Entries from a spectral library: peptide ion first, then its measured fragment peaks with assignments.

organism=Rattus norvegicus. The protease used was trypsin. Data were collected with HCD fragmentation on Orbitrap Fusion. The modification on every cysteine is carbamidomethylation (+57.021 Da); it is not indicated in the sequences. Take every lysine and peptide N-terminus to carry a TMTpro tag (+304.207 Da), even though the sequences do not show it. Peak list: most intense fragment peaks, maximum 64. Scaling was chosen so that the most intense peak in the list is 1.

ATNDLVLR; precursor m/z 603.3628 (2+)
120.08|0.14 136.08|0.16 156.08|0.06 156.11|0.06
158.09|0.11[y1-NH3] 173.50|0.18 173.50|0.13 175.12|1.00[y1]
185.16|0.07 204.13|0.06 230.17|0.21 233.18|0.08
246.16|0.07 271.18|0.22[y2-NH3] 271.67|0.06 288.20|0.12[y2]
305.18|0.09 305.21|0.42[whole tag] 322.24|0.15 323.22|0.19
327.19|0.05 331.12|0.10[internal TND] 348.26|0.12[a1] 359.19|0.07
376.25|0.16[b1] 376.29|0.06 390.30|0.13 404.28|0.09
418.30|0.15 419.26|0.08 434.26|0.10 451.32|0.25
461.30|0.05 477.30|0.08[b2] 500.34|0.05 500.36|0.82[y4]
543.35|0.07 547.34|0.06 550.84|0.06 558.79|0.10
563.83|0.18 572.34|0.15 590.35|0.10 689.41|0.14
706.37|0.56[b4] 731.41|0.05 789.48|0.21 802.50|0.11
819.45|0.27[b5] 830.47|0.07[y7] 918.52|0.16[b6] 944.54|0.05
992.47|0.06 1028.56|0.06 1032.57|0.12 1044.58|0.22
1045.58|0.47 1046.64|0.06 1048.59|0.37 1049.59|0.46
1050.60|0.61 1051.60|0.64 1073.58|0.06 1077.59|0.05
Match probability: 99%

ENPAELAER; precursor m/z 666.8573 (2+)
158.09|0.11[y1-NH3] 169.10|0.06[internal PA] 173.50|0.09 175.12|0.95[y1]
201.09|0.07[internal AE] 212.10|0.06[internal NP] 227.14|0.06 230.17|0.22
232.18|0.04 233.18|0.09 269.12|0.10 287.13|0.09[y2-NH3]
289.16|0.10 298.14|0.28[internal PAE] 304.16|0.07[y2] 305.21|0.16[whole tag]
323.18|0.22 340.16|0.06 358.17|0.13[y3-NH3] 358.70|0.27
375.20|0.13[y3] 406.26|0.12[a1] 411.22|0.12[internal PAEL] 412.18|0.12[internal NPAE]
423.22|0.12 434.26|0.36[b1] 451.32|0.07 471.26|0.06[y4-NH3]
482.26|0.07[internal PAELA] 488.28|0.56[y4] 520.31|0.09[a2] 525.27|0.06
548.30|0.69[b2] 611.30|0.06[internal PAELAE] 617.33|0.07[y5] 688.36|0.04[y6]
688.39|0.05[a4] 716.39|0.19[b4] 737.38|0.05 768.39|0.09[y7-NH3]
785.42|0.42[y7] 817.44|0.08[a5] 845.43|0.47[b5] 882.43|0.15[y8-NH3]
899.46|0.51[y8] 958.52|0.11[b6] 1028.50|0.05 1029.55|0.05[b7]
1085.52|0.04 1100.54|0.05 1103.54|0.11 1154.55|0.16
1157.55|0.08 1158.56|0.11 1159.56|0.14 1160.57|0.18
1171.57|0.43 1172.57|0.97 1175.58|0.76 1176.58|0.81
1177.59|1.00 1200.57|0.05 1202.57|0.08 1205.58|0.06
Match probability: 99%

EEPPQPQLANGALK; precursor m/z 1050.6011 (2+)
173.50|0.10 198.12|0.04[internal PQ-CO] 226.12|0.21[internal PQ] 230.17|0.22
232.18|0.04 233.18|0.09 305.16|0.05 305.21|0.18[whole tag]
323.17|0.25[internal PPQ] 337.15|0.05 339.20|0.11[internal PQL] 388.29|0.06
406.26|0.14[a1] 410.24|0.06[internal PQLA] 434.20|0.03 434.26|0.64[b1]
451.32|0.54[y1] 520.29|0.04 524.28|0.04[internal PQLAN] 535.30|0.28[a2]
548.28|0.11[internal PPQPQ] 562.30|0.04 563.30|1.00[b2] 564.40|0.30[y2]
608.37|0.08[y9^2+] 633.37|0.07 635.44|0.11[y3] 652.34|0.04
660.35|0.25[b3] 661.36|0.10[internal PPQPQL] 692.46|0.25[y4] 720.93|0.03[y11^2+]
732.40|0.07 760.94|0.04[y12-NH3^2+] 769.45|0.39[y12^2+] 774.43|0.07
789.48|0.04[y5-NH3] 806.51|0.24[y5] 846.45|0.06 857.47|0.16[a5]
877.54|0.26[y6] 885.46|0.51[b5] 974.51|0.04 990.63|0.12[y7]
1041.60|0.04[precursor-H2O^2+] 1087.59|0.04 1110.57|0.07[b7] 1198.71|0.07[y9-NH3]
1215.74|0.48[y9] 1223.66|0.06[b8] 1294.70|0.05[b9] 1326.77|0.04[y10-NH3]
1376.77|0.03 1377.77|0.06 1380.78|0.04 1381.78|0.04
1382.78|0.04 1383.79|0.05 1408.74|0.04[b10] 1440.85|0.05[y11]
1520.88|0.04[y12-NH3] 1537.90|0.22[y12] 1940.06|0.04 1945.08|0.04
Match probability: 99%

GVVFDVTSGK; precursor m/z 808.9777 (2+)
136.08|0.04 173.15|0.05 173.50|0.06 173.50|0.05
175.12|0.05 179.17|0.05 230.17|0.62 232.18|0.12
233.18|0.21 255.15|0.07 272.17|0.06 305.21|0.40[whole tag]
362.17|0.05[internal VFD] 362.24|0.58[b1] 376.29|0.06 388.29|0.14
404.28|0.07 433.31|0.40[a2] 434.26|0.09 451.32|0.41[y1]
461.30|0.91[b2] 508.34|0.41[y2] 513.31|0.26 532.38|0.13[a3]
549.28|0.06 560.37|0.67[b3] 564.40|0.07 595.37|0.48[y3]
679.34|0.08 679.45|0.07[a4] 696.42|0.53[y4] 707.44|0.22[b4]
777.47|0.05 778.41|0.05 779.41|0.06 792.37|0.06
795.49|0.44[y5] 799.97|0.06[precursor-H2O^2+] 822.47|1.00[b5] 839.48|0.05
893.54|0.06[a6] 910.52|0.26[y6] 921.54|0.32[b6] 937.55|0.07
938.55|0.14 939.44|0.08 978.56|0.04 1004.57|0.05[b7-H2O]
1022.58|0.17[b7] 1053.52|0.06 1057.58|0.30[y7] 1091.61|0.05[b8-H2O]
1109.62|0.07[b8] 1156.65|0.17[y8] 1166.63|0.04[b9] 1312.74|0.07
1387.79|0.08 1443.82|0.04 1455.81|0.16 1456.73|0.08
1456.81|0.21 1459.82|0.20 1460.83|0.29 1462.83|0.28
Match probability: 99%

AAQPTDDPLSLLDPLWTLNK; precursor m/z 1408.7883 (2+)
120.43|0.03 143.63|0.03 163.14|0.03 173.50|0.09
173.50|0.24 173.77|0.04 174.49|0.04 175.06|0.04
183.15|0.08[internal PL-CO] 183.17|0.04 185.09|0.05 195.03|0.04
211.14|0.08[internal PL] 230.17|0.11 233.18|0.05 247.19|0.04
280.17|0.10 305.21|0.25[whole tag] 348.26|0.20[a1] 376.25|0.49[b1]
384.44|0.04 388.29|0.17 391.23|0.04 393.47|0.05
395.19|0.06 401.11|0.04 419.29|0.06[a2] 429.16|0.14[internal PTDD]
447.29|0.48[b2] 451.32|0.45[y1] 464.31|0.13 480.26|0.05
524.50|0.05 547.35|0.22[a3] 565.36|0.30[y2] 575.35|1.00[b3]
577.06|0.05 639.37|0.08[internal PLSLLD] 653.26|0.05 657.27|0.05
678.45|0.21[y3] 703.86|0.05 753.15|0.06 764.82|0.05
779.49|0.20[y4] 839.52|0.05 888.47|0.10[b6] 889.47|0.11
965.57|0.19[y5] 1003.50|0.31[b7] 1067.52|0.06 1071.69|0.05
1175.71|0.26[y7] 1290.74|0.06[y8] 1291.74|0.08[y8 isotope] 1395.74|0.05[b11-H2O]
1935.23|0.05
Match probability: 99%